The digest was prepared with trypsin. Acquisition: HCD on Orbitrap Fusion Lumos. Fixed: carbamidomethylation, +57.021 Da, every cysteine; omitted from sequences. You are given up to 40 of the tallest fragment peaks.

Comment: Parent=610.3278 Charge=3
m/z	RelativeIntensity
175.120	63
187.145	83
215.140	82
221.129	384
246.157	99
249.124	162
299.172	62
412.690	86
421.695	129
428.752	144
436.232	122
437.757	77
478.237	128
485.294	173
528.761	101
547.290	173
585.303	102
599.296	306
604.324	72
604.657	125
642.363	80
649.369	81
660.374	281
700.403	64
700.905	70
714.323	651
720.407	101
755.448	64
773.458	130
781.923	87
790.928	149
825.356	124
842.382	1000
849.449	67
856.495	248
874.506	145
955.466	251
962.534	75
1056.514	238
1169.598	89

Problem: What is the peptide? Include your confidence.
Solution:
* TFQGLILTLQDYW[Trp->Kynurenin]AR, 0.90

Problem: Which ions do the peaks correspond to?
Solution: 842.382 [y6]; 714.323 [y5]; 221.129 [a2]; 599.296 [y4]; 660.374 [b6]; 955.466 [y7]; 856.495 [b8-H2O]; 1056.514 [y8]; 547.290 [b5]; 249.124 [b2]; 790.928 [y13++]; 874.506 [b8]; 773.458 [b7]; 421.695 [y6++]; 478.237 [y7++]; 604.657 [precursor-NH3+++]; 825.356 [y6-NH3]; 436.232 [y3]; 585.303 [y9++]; 528.761 [y8++]; 246.157 [y2]; 1169.598 [y9]; 781.923 [y13-H2O++]; 412.690 [y6-H2O++]; 187.145 [LT-CO internal]; 215.140 [LT internal]; 642.363 [b6-H2O]; 604.324 [precursor-H2O+++]; 755.448 [b7-H2O]; 175.120 [y1]; 299.172 [QGL internal]

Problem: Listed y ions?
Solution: y1, y2, y3, y4, y5, y6, y7, y8, y9 and y13.

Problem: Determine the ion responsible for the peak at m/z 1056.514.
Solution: The ion at m/z 1056.514 is y8, corresponding to the last 8 residues (TLQDYWAR), charge 1+.